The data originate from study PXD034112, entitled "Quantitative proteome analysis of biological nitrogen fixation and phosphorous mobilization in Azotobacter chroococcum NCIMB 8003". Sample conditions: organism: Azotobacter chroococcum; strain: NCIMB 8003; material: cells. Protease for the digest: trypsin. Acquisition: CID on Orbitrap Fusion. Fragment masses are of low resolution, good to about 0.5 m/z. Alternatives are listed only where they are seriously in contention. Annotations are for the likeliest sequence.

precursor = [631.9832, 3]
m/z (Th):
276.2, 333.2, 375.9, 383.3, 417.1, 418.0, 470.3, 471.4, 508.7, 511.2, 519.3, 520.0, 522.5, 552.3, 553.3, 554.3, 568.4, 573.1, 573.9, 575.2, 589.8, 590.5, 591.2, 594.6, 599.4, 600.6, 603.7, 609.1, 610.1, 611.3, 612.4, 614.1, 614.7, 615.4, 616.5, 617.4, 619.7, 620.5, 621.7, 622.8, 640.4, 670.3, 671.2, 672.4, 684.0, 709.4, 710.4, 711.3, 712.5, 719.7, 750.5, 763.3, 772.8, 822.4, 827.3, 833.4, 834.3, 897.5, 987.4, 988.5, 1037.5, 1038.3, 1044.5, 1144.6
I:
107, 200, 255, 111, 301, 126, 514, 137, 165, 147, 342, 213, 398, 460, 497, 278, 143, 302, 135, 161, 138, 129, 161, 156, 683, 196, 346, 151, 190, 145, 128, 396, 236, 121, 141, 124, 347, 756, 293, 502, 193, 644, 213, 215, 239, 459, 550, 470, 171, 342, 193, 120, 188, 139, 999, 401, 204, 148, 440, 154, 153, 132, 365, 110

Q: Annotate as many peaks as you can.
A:
333.2 → y3
470.3 → y4
599.4 → y5
670.3 → y6
833.4 → y7
1037.5 → y9
519.3 → y9++
619.7 → y11++
684.0 → y12++
719.7 → y13++
827.3 → y15++
640.4 → b6-NH3
710.4 → b7-H2O or y13-H2O++
471.4 → y4 isotope
600.6 → y5 isotope
671.2 → y6 isotope
834.3 → y7 isotope

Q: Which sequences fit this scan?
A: QLSKAEAEGFYAEHSAR, probability 99%

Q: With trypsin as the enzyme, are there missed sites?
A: Missed cleavages: 1; C-terminal to K4.